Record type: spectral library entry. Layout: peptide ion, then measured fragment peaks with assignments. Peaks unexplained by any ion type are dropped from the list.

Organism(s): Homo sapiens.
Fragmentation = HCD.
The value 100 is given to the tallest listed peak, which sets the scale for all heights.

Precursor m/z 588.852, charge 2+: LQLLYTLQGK
129.102(5) = y1-H2O
136.075(5) = imm(Y)
147.113(9) = y1
204.134(5) = y2
214.154(7) = a2
225.122(32) = b2-NH3
242.149(98) = b2
314.182(8) = y3-H2O
332.191(10) = y3
355.232(29) = b3
445.275(9) = y4
523.305(13) = y9-H2O²⁺
546.322(28) = y5
709.386(53) = y6
822.473(40) = y7
935.551(100) = y8
1046.585(7) = y9-NH3
Est. probability: 0.99

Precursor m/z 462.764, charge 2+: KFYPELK
120.081(18) = imm(F)
129.102(100) = y1-H2O
130.086(25) = y1-NH3
136.076(11) = imm(Y)
147.113(29) = y1
199.108(11) = int. PE-CO
215.139(4) = int. EL-CO
227.103(43) = int. PE
233.129(4) = int. YP-CO
242.186(11) = y2-H2O
243.134(2) = int. EL
243.169(3) = y2-NH3
258.160(6) = b2-H2O
259.144(13) = b2-NH3
260.197(58) = y2
261.124(8) = int. YP
276.171(3) = b2
283.144(5) = int. FY-CO
311.139(3) = int. FY
340.187(30) = int. PEL
371.229(7) = y3-H2O
372.155(5) = int. YPE-H2O
389.240(3) = y3
390.165(15) = int. YPE
421.223(12) = b3-H2O
422.210(7) = b3-NH3
439.234(6) = b3
454.250(4) = precursor-NH3²⁺
468.282(5) = y4-H2O
486.293(63) = y4
503.250(5) = int. YPEL
537.235(4) = int. FYPE
631.347(8) = y5-H2O
637.335(1) = a5
647.314(2) = b5-H2O
649.355(28) = y5
665.330(9) = b5
778.413(2) = b6
796.424(26) = y6
Est. probability: 0.99

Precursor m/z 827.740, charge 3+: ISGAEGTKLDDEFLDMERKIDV
120.082(7) = imm(F)
173.129(11) = a2
240.135(29) = b3-H2O
258.146(11) = b3
445.732(100) = y7²⁺
559.785(8) = y9²⁺
633.324(41) = y10²⁺
688.843(11) = y11-H2O²⁺
689.333(8) = y11-NH3²⁺
697.843(65) = y11²⁺
698.345(74) = y11²⁺ isotope
744.382(9) = b8
755.367(60) = y12²⁺
761.033(13) = y20³⁺
790.045(79) = y21³⁺
812.871(51) = y13²⁺
822.076(28) = precursor-NH3³⁺
869.411(86) = y14²⁺
890.457(24) = y7
933.464(41) = y15²⁺
933.958(56) = y15²⁺ isotope
983.985(42) = y16²⁺
988.465(10) = y8-NH3
1003.991(10) = y17-NH3²⁺
1012.499(96) = y17²⁺
1068.021(28) = y18-H2O²⁺
1077.011(28) = y18²⁺
1141.050(14) = y20²⁺
1176.048(8) = y21-NH3²⁺
1184.556(13) = y21²⁺
1394.661(9) = y11
Est. probability: 0.90